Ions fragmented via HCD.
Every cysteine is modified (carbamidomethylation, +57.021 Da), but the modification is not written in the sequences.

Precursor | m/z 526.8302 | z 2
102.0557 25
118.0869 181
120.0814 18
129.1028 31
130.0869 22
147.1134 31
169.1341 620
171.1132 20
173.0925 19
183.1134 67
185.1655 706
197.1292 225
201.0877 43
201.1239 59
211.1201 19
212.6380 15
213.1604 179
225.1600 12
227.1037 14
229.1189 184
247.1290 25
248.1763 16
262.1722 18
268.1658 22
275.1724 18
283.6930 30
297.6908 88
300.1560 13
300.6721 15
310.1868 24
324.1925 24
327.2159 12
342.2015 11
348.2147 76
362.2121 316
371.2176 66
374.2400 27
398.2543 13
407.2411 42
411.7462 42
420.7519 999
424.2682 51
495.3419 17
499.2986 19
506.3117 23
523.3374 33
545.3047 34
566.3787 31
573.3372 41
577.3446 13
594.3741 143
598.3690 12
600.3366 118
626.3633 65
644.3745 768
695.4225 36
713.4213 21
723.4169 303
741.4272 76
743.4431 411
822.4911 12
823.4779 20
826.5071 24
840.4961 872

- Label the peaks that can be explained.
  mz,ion
420.7519,y8^2
840.4961,y8
644.3745,y6
185.1655,a2
169.1341,int. VP-CO
743.4431,y7
197.1292,int. VP
229.1189,y2-H2O
118.0869,y1
213.1604,b2
594.3741,int. PVARVA
626.3633,y6-H2O
424.2682,int. PVAR
201.0877,int. AE
411.7462,y8-H2O^2
573.3372,y5
523.3374,int. PVARV
247.1290,y2
102.0557,imm. E
268.1658,int. PVA
171.1132,int. VA
173.0925,int. AE-CO
398.2543,int. ARVA
300.1560,y3-H2O
822.4911,y8-H2O
327.2159,int. VAR

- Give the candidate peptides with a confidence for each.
  LVPVARVAEV
Assignment confidence: 0.99

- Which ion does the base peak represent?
  The signal at m/z 420.7519 is annotated y8^2: the last 8 residues (PVARVAEV), charge 2+.

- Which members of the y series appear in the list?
  y1, y2, y5, y6, y7 and y8.

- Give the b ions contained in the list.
  b2.

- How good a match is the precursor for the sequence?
  By calculation the m/z is 526.8268, which means an error of +6.5 ppm.